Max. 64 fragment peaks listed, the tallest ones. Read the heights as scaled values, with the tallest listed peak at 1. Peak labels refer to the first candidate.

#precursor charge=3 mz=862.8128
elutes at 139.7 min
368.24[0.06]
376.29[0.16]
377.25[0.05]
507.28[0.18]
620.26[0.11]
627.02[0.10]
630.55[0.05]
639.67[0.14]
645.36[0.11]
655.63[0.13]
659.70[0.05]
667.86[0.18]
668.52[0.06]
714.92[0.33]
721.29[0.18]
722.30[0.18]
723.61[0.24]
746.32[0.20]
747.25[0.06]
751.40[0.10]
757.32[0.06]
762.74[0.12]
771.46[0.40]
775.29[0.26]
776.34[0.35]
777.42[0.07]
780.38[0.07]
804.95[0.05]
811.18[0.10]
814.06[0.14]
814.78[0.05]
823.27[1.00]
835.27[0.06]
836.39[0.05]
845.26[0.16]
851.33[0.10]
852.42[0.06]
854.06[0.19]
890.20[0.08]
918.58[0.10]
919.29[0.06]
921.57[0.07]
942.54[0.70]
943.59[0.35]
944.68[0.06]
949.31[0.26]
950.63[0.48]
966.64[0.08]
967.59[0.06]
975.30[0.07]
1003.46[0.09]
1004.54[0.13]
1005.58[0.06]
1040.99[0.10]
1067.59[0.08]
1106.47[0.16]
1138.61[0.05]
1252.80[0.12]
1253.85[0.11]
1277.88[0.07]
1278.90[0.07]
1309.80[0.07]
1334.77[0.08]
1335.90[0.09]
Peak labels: y1 = 376.29, y1 isotope = 377.25, y2 = 507.28, b11 2+ = 627.02, b4 = 645.36, b12 2+ = 655.63, y10 2+ = 667.86, b5 or y12 2+ = 746.32, y4 = 751.40, b15 2+ = 811.18, y14-H2O 2+ = 814.06, y14 2+ = 823.27, b17 2+ = 918.58, b7 = 942.54, b7 isotope = 943.59, y6 = 966.64, y6 isotope = 967.59, b19 2+ = 1040.99, y7 = 1067.59, b20 2+ = 1106.47, b11 = 1252.80, b11 isotope = 1253.85, b12 = 1309.80, y10 = 1334.77
Leading candidate: [TMT6plex]-C[Carbamidomethyl]AAITPVPGGVGPLTNTMLMK[TMT6plex]
Match confidence: firm
Could also be: none found
PTMs: a TMT 6/10/11-plex tag on the N-terminus, carbamidomethylation on C1 and a TMT 6/10/11-plex tag on K21 | Calculated monoisotopic mass: 2585.4149 Da | Precursor error: +0.6 ppm | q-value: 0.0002 | Residues whose order the peaks leave open: C1-I4, T5-V7, P8-V11, P13-L14, N16-T17, M18-L19

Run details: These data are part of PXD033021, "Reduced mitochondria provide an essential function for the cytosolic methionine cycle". The biological source of the sample is Paratrimastix pyriformis. Sample details: material: cells; tmt channels: differential centrifugation subcellular fractions (LOPIT). Peptides were generated by digestion with trypsin. Spectra were acquired by CID fragmentation; the instrument was Orbitrap Fusion. Low-resolution MS/MS; allow 0.5 m/z on fragment masses.